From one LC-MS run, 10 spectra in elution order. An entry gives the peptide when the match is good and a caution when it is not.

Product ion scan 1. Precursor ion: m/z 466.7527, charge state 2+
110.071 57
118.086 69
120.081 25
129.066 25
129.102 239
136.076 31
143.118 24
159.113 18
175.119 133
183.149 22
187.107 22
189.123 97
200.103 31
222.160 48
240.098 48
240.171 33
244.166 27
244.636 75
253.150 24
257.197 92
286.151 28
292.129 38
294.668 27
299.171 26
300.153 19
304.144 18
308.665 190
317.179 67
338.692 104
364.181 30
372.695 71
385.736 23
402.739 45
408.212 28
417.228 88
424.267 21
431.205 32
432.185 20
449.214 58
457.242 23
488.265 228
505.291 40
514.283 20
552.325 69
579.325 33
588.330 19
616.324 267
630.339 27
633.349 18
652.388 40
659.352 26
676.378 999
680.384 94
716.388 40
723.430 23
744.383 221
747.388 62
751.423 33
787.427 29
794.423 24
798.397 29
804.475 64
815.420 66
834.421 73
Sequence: RM(ox)LAQQAV
Conf.: strong, 95%
Not ruled out: none
Molecular formula: C38H69N13O12S; Monoisotopic mass: 931.4909 Da
Labelled peaks: y1 (118.086), y2 (189.123), y3 (317.179), b2 (304.144), b3 (417.228), b4 (488.265), b4^2+ (244.636), b5 (616.324), b5^2+ (308.665), b6 (744.383), b6^2+ (372.695), b7 (815.420), b7^2+ (408.212), y3-18 (299.171), y3-17 (300.153), b4-64 (424.267), b5-64 (552.325), b6-64 (680.384), b6-17^2+ (364.181), b7-64 (751.423), b7-17 (798.397), a5 (588.330), a6 (716.388), a7 (787.427)

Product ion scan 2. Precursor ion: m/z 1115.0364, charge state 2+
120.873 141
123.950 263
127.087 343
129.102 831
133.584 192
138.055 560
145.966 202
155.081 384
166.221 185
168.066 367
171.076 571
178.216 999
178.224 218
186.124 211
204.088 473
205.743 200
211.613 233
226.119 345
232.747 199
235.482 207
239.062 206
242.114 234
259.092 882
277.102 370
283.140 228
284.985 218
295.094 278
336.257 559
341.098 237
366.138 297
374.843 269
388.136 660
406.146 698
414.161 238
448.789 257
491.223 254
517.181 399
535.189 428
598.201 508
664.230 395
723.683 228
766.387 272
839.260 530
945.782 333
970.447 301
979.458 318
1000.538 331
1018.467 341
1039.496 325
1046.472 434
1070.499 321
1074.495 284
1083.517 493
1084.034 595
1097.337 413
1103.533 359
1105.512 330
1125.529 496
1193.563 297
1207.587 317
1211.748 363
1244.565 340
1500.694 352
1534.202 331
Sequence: not identified

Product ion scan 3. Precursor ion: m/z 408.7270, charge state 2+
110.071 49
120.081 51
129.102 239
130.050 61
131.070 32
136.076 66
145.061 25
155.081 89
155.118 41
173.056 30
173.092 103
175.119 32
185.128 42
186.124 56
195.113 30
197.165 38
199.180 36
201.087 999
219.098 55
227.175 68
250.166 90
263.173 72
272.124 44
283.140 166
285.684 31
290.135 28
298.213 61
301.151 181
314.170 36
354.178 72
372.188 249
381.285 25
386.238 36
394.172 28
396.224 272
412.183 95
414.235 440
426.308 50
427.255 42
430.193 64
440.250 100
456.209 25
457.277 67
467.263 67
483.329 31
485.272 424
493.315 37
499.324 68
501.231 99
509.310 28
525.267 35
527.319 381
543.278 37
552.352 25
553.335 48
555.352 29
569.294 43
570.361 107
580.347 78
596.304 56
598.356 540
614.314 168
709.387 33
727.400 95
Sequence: DGKILAEA
Conf.: strong, 95%
Not ruled out: none
Molecular formula: C35H61N9O13; Monoisotopic mass: 815.4389 Da
Labelled peaks: y2 (219.098), y3 (290.135), b2 (173.056), b3 (301.151), b4 (414.235), b5 (527.319), b6 (598.356), b7 (727.400), y2-18 (201.087), y3-18 (272.124), b3-18 (283.140), b4-18 (396.224), b5-18 (509.310), b6-18 (580.347), b7-18 (709.387), a2 (145.061), a4 (386.238), a5 (499.324), a6 (570.361), LA internal (185.128), GK internal (186.124), IL-28 internal (199.180), IL internal (227.175), ILA internal (298.213), LAE internal (314.170), KILA internal (426.308), ILAE internal (427.255)

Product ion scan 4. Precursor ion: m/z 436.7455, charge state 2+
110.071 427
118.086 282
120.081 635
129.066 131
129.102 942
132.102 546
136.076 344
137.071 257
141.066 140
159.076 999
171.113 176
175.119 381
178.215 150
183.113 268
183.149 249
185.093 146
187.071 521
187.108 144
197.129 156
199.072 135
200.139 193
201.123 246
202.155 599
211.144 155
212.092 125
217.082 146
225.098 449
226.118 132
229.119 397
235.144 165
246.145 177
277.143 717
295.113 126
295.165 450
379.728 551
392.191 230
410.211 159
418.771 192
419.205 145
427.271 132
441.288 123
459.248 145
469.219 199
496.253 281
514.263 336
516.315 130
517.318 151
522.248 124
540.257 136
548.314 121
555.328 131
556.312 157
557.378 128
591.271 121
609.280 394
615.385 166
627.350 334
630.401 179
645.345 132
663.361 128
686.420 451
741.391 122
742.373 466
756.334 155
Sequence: DAAKQINI
Conf.: strong, 85%
Not ruled out: none
Molecular formula: C37H65N11O13; Monoisotopic mass: 871.4763 Da
Labelled peaks: y1 (132.102), y2 (246.145), y5 (615.385), y6 (686.420), b2 (187.071), b5 (514.263), b6 (627.350), b7 (741.391), y2-17 (229.119), b4-17^2+ (185.093), b5-18 (496.253), a2 (159.076)

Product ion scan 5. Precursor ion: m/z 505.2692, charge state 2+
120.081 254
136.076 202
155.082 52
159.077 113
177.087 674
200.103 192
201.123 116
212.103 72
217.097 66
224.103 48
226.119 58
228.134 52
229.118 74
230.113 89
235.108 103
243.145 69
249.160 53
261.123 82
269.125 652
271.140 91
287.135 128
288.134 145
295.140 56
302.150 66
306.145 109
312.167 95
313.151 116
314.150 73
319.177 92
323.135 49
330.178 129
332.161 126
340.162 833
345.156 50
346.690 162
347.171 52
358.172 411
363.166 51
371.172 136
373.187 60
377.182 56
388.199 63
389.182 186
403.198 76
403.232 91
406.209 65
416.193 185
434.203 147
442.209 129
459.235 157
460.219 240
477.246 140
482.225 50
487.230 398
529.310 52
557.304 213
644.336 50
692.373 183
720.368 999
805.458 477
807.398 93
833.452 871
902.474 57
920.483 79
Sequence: SARELYLSA
Conf.: strong, 85%
Not ruled out: none
Molecular formula: C44H72N12O15; Monoisotopic mass: 1008.5240 Da
Labelled peaks: y2 (177.087), b2 (159.077), b5 (557.304), b6 (720.368), b7 (833.452), b8 (920.483), b8-18 (902.474), a5 (529.310), a6 (692.373), a7 (805.458), imm Y (136.076)

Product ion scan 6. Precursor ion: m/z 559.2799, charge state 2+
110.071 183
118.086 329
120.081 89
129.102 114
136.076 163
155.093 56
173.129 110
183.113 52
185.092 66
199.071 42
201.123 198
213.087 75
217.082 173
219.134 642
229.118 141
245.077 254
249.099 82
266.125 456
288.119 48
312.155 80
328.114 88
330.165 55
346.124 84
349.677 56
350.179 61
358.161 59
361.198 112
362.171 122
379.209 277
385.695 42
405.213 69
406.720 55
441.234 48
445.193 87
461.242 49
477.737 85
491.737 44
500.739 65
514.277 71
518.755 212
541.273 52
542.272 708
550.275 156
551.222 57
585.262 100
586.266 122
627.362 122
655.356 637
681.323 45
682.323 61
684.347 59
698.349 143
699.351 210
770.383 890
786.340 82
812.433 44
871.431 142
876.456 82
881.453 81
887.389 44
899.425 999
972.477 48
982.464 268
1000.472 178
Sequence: HQLYIDETV
Conf.: very strong, 98%
Not ruled out: none
Molecular formula: C50H76N12O17; Monoisotopic mass: 1116.5451 Da
Labelled peaks: y1 (118.086), y2 (219.134), b2 (266.125), b3 (379.209), b4 (542.272), b5 (655.356), b6 (770.383), b6^2+ (385.695), b7 (899.425), b8 (1000.472), b8^2+ (500.739), y2-18 (201.123), y3-18 (330.165), y4-18 (445.193), b2-17 (249.099), b3-18 (361.198), b8-18 (982.464), b8-18^2+ (491.737), a4 (514.277), a5 (627.362), a7 (871.431), a8 (972.477), p-18^2+ (550.275), DE-28 internal (217.082), ID internal (229.118), DE internal (245.077), DET-18 internal (328.114), DET internal (346.124), IDE internal (358.161), QLY internal (405.213), imm H (110.071), imm Y (136.076)

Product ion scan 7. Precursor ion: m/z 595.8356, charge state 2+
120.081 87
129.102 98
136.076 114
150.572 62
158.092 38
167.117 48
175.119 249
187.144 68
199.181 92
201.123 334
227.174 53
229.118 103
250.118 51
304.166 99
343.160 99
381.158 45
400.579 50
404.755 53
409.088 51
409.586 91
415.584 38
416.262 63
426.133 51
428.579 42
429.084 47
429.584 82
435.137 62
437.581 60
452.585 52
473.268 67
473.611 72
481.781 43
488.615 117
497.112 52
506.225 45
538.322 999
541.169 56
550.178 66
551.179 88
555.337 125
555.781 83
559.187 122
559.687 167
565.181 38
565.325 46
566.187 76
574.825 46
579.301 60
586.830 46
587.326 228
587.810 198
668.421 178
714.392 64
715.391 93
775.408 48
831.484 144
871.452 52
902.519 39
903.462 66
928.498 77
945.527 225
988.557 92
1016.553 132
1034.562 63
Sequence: DLNYLRQLR
Conf.: very strong, 98%
Not ruled out: none
Molecular formula: C52H87N17O15; Monoisotopic mass: 1189.6568 Da
Labelled peaks: y1 (175.119), y3 (416.262), y7^2+ (481.781), y8^2+ (538.322), b2 (229.118), b3 (343.160), b4 (506.225), b6 (775.408), b7 (903.462), b8 (1016.553), y1-17 (158.092), y4-17 (555.337), y5-17 (668.421), y6-17 (831.484), y7-17 (945.527), y7-17^2+ (473.268), a2 (201.123), a8 (988.557), p-18^2+ (586.830), p-17^2+ (587.326), imm Y (136.076)

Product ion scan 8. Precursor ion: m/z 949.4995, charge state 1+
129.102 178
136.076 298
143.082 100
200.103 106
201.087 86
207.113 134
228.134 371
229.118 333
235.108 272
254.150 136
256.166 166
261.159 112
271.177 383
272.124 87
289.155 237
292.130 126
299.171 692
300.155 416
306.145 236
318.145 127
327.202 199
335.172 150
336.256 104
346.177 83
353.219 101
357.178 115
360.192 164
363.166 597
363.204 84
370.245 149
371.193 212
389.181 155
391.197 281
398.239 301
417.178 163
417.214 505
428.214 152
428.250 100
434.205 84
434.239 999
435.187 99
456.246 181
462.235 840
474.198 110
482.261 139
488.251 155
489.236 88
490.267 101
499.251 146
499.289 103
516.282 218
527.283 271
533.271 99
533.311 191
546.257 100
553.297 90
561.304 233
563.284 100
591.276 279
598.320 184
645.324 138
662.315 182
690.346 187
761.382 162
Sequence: YAAGVVEAAV
Conf.: strong, 95%
Not ruled out: none
Molecular formula: C43H68N10O14; Monoisotopic mass: 948.4916 Da
Labelled peaks: b2 (235.108), b3 (306.145), b4 (363.166), b5 (462.235), b6 (561.304), b7 (690.346), b8 (761.382), y4-18 (371.193), a2 (207.113), a4 (335.172), a5 (434.239), a6 (533.311), AAG internal (200.103), AGV internal (228.134), GVV internal (256.166), EAA internal (272.124), AAGV internal (299.171), VEA internal (300.155), AGVV internal (327.202), imm Y (136.076)

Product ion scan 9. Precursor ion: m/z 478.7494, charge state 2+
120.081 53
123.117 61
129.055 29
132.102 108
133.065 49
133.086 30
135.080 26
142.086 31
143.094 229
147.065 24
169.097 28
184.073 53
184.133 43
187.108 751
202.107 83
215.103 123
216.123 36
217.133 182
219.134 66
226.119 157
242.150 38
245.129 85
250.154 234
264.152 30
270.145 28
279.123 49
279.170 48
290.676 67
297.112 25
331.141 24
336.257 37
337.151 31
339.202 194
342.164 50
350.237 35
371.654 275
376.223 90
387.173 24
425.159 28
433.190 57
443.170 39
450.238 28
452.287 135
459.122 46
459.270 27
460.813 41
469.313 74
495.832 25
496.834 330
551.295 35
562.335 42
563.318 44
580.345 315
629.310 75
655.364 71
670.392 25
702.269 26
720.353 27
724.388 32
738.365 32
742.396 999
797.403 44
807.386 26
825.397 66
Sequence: no peptide assigned

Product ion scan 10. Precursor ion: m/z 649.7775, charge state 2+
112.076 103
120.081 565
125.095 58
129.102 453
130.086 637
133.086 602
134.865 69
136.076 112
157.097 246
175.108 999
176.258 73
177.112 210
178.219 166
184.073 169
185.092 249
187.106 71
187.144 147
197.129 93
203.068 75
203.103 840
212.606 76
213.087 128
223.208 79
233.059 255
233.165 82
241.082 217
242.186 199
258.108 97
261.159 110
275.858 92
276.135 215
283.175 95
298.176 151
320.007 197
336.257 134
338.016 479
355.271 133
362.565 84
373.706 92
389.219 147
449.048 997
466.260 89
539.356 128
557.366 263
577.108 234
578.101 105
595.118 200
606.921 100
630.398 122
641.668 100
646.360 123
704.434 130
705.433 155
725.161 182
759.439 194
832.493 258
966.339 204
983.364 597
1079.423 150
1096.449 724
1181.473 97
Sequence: unknown

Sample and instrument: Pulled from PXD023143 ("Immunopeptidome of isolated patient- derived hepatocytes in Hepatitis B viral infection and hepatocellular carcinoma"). This one is from Homo sapiens. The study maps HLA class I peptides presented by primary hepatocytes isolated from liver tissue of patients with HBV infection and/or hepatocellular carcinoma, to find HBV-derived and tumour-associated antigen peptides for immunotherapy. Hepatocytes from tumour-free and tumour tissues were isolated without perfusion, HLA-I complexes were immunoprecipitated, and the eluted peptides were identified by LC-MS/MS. The peptides went into the measurement without being digested by a protease. The fragmentation method was HCD, and the measurements were made on Orbitrap Fusion Lumos.